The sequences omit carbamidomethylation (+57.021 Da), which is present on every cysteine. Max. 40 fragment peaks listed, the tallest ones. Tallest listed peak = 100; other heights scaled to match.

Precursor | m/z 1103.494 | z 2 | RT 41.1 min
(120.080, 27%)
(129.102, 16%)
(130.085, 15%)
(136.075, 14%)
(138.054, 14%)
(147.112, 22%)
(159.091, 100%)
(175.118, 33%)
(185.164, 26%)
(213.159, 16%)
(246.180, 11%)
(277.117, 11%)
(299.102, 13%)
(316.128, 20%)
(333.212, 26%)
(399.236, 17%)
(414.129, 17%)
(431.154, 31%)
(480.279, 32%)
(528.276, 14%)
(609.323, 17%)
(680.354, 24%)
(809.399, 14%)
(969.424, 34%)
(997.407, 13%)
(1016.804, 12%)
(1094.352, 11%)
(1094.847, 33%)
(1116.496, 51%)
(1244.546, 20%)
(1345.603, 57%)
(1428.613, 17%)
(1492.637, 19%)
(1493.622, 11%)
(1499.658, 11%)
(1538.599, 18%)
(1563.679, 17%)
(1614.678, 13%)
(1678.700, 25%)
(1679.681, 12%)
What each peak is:
mz,ion
120.080,imm(F)
129.102,y1-H2O
130.085,y1-NH3
147.112,y1
159.091,imm(W)
185.164,a2
213.159,b2
246.180,y2
277.117,int. EF
316.128,int. WE
333.212,y3
399.236,b3
431.154,int. WED
480.279,y4
528.276,b4
609.323,y5
680.354,y6
809.399,y7
969.424,y8
997.407,y16++
1116.496,y9
1244.546,y10
1345.603,y11
1492.637,y12
1563.679,y13
1678.700,y14
Proposed peptide: LVWEDAM(ox)TQFCEAEFSVK (very strong, 99%)
PTMs: oxidation on M7
Calculated monoisotopic mass: 2204.9758 Da
Matched intensity: 75%
Bonds covered: 16 of 17

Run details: Protein digestion was performed with trypsin. These spectra were measured on Q Exactive.